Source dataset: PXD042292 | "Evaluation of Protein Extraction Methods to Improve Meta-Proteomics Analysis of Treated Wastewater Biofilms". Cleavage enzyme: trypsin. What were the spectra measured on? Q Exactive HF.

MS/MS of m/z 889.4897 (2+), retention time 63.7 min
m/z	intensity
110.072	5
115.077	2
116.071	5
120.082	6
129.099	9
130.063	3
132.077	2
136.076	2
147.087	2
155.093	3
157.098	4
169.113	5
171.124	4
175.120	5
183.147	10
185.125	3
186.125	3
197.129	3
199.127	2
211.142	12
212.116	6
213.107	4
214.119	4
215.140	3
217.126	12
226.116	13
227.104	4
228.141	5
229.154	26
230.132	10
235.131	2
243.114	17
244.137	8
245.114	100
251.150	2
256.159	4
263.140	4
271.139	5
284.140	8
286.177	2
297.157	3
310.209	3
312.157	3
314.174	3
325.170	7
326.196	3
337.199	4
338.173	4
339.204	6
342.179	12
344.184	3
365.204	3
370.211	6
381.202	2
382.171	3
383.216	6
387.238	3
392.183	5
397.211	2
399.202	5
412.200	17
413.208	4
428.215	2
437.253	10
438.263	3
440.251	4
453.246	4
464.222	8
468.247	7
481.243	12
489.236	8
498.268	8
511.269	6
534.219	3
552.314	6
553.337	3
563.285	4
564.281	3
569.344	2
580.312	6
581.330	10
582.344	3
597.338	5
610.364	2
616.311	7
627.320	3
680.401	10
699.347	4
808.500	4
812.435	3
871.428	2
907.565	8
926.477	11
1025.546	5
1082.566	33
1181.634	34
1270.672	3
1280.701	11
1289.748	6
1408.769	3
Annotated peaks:
* 175.120 = y1 +R
* 437.253 = y3 +VY
* 699.347 = y5 +FD
* 812.435 = y6 +L
* 926.477 = y7 +N
* 1025.546 = y8 +V
* 1082.566 = y9 +G
* 1181.634 = y10 +V
* 1280.701 = y11 +V
* 1408.769 = y12 +Q
* 157.098 = b2 +VG
* 370.211 = b4 +VN
* 498.268 = b5 +Q
* 597.338 = b6 +V
* 481.243 = b5-NH3
* 580.312 = b6-NH3
* 569.344 = a6
* 271.139 = int(GVN)
* 342.179 = int(VNQ)
* 399.202 = int(GVNQ)
* 120.082 = F immonium
* 136.076 = Y immonium
Rank 1: VGVNQVVGVNLFDVYR - 0.90
Mods: none; Formula: C81H128N22O23; Explained intensity: 27%; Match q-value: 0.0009; Taxon: Escherichia coli; Precursor neutral mass: 1776.965 Da